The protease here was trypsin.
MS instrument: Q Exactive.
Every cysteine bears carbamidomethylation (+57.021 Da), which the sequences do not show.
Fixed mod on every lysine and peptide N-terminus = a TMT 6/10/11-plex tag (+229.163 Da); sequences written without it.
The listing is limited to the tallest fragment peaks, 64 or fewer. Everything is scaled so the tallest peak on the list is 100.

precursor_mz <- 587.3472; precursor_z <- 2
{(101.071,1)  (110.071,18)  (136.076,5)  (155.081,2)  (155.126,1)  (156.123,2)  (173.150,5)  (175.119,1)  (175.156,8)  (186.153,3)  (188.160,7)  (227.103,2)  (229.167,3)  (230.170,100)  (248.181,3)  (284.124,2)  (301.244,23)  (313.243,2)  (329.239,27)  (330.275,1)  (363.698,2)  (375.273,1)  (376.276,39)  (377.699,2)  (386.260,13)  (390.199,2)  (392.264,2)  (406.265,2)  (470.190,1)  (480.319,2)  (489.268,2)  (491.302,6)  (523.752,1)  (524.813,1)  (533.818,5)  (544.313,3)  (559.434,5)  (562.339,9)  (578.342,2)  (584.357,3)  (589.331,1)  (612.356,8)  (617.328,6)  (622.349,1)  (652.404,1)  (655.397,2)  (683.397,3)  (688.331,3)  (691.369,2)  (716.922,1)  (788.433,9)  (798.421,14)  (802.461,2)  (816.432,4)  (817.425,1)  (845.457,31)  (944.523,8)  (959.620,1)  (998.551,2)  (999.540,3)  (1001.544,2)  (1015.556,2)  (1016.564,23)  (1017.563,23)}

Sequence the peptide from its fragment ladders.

The precursor ion (m/z 587.3472, charge 2+) has a neutral mass of 1172.680 Da.

y ions, from the C-terminus, starting at water plus a proton (19.018):
y1 376.276: +357.258 = K(+229.16)
y2 491.302: +115.026 = D
y3 562.339: +71.037 = A
y5 788.433: +226.094 = a gap (could be E + P, in either order)
y6 845.457: +57.024 = G
Intact peptide (MH+) less the final y ion: 328.23 = V with the terminal +229.16

b ions, from the N-terminus, starting at a proton (1.007):
b1 329.239: +328.232 = V with the terminal +229.16
b2 386.260: +57.021 = G
b4 612.356: +226.096 = a gap (could be E + P, in either order)
b5 683.397: +71.041 = A
b6 798.421: +115.024 = D
The whole peptide (MH+ - H2O) lies 357.26 above the last b ion, matching K(+229.16)

These steps get as far as VG<226.096>ADK, leaving the gaps open.

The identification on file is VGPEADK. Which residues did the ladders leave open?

- PE: calculated 226.095, observed 226.096
Calculated mass 1172.681 Da; observed 1172.680 Da.

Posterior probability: 99%
Peak annotations: 230.170 whole tag, 284.124 int. GPE, 301.244 a1, 329.239 b1, 376.276 y1, 386.260 b2, 491.302 y2, 562.339 y3, 578.342 precursor-H2O^2, 584.357 a4, 612.356 b4, 655.397 a5, 683.397 b5, 788.433 y5, 798.421 b6, 845.457 y6